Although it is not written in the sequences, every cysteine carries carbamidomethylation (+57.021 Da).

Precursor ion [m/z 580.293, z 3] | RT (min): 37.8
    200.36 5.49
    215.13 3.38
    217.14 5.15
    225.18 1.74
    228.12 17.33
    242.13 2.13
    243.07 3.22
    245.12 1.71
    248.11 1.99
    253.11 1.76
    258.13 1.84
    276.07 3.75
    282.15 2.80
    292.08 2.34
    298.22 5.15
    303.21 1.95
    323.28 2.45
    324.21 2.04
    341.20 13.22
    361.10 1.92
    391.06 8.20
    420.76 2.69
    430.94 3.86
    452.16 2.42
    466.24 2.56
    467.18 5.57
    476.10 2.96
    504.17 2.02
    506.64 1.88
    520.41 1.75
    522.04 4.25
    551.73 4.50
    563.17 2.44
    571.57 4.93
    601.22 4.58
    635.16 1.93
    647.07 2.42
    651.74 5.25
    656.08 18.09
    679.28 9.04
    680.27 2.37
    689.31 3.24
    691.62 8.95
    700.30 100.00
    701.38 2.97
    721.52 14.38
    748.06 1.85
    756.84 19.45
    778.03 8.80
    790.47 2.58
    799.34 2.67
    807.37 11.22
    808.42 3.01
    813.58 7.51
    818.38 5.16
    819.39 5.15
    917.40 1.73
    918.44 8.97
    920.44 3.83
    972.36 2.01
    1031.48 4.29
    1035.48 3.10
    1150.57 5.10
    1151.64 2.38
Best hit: IALMCDDIQVNYRK
Confidence: high, 99%
PTMs: only the fixed ones; Formula: C74H123N21O23S2; Monoisotopic mass: 1737.8542 Da; Matched intensity: 25%; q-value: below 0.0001; Taxon: Bacillus subtilis; Neutral mass: 1737.857 Da; Order not fixed by the main ion series: V10-N11, R13-K14
Fragment matches:
- b3, 298.22
- y2, 303.21
- y3, 466.24
- y10^2+, 656.08
- y5, 679.28
- y5 iso1, 680.27
- y11^2+, 721.52
- y12^2+, 778.03
- y6-NH3, 790.47
- y6, 807.37
- y6 iso1, 808.42
- y13^2+, 813.58
- y7, 920.44
- y8, 1035.48
- y9, 1150.57
- y9 iso1, 1151.64

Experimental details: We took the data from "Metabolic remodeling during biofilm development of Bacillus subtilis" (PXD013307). The sample was sourced from Bacillus subtilis subsp. subtilis NCIB 3610 = ATCC 6051 = DSM 10. Sample conditions: strain: NCIB 3610; material: pellicle biofilm cells; time: 28 h. Digestion protease: trypsin. Fragmentation = HCD. Fragment masses are of low resolution, good to about 0.5 m/z.